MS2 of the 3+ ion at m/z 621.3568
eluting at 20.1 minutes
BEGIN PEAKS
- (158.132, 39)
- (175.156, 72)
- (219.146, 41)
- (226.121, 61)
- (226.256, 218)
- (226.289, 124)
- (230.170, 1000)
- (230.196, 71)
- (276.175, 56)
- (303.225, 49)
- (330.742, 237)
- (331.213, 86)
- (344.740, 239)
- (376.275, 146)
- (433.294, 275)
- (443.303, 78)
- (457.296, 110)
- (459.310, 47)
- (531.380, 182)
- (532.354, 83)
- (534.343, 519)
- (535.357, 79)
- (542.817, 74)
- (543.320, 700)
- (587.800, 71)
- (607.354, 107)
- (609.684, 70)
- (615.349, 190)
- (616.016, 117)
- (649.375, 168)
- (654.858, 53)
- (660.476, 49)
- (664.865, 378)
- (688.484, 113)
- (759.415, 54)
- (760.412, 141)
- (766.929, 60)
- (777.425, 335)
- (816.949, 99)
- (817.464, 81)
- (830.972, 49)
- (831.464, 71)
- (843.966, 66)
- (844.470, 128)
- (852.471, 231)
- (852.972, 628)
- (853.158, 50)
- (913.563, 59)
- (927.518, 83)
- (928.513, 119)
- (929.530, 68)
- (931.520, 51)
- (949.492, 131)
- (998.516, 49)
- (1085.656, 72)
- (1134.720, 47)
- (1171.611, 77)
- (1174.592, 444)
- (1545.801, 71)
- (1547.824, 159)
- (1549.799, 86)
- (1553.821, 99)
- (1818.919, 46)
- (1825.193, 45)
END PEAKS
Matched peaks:
226.12	int. PQ
230.17	intact tag
303.23	a1
331.21	b1
344.74	b2(2+)
376.28	y1
433.29	y2
457.30	b4(2+)
534.34	y3
543.32	b6(2+)
587.80	y9(2+)
607.35	b7(2+)
615.35	parent-H2O(3+)
649.38	y4
660.48	a2
664.87	b8(2+)
688.48	b2
759.42	y5-H2O
760.41	y5-NH3
777.43	y5
949.49	y7
1085.66	b6
1174.59	y9
Top candidate: (+229.16)-TK(+229.16)PQGDQDTGK(+229.16) [very high, 99%]
Elemental formula: C71[13C]12H139N18[15N]3O26 | Calculated mass: 1861.0514 Da | Precursor mass error: -1.5 ppm | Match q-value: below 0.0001 | Source protein: Pentatricopeptide repeat-containing protein 1, mitochondrial (PTCD1, O75127) | Organism: Homo sapiens | Residues whose order the peaks leave open: P3-Q4, G5-D6

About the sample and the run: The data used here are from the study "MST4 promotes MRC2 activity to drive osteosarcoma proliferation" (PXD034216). Sample origin: Homo sapiens. Experimental condition: strain: SaOS-2; material: osteosarcoma cells; tmt mix: MST4 overexpression and empty vector control, three replicates each. Enzymatic digestion was performed using trypsin. How were the spectra acquired? On Orbitrap Fusion, using HCD.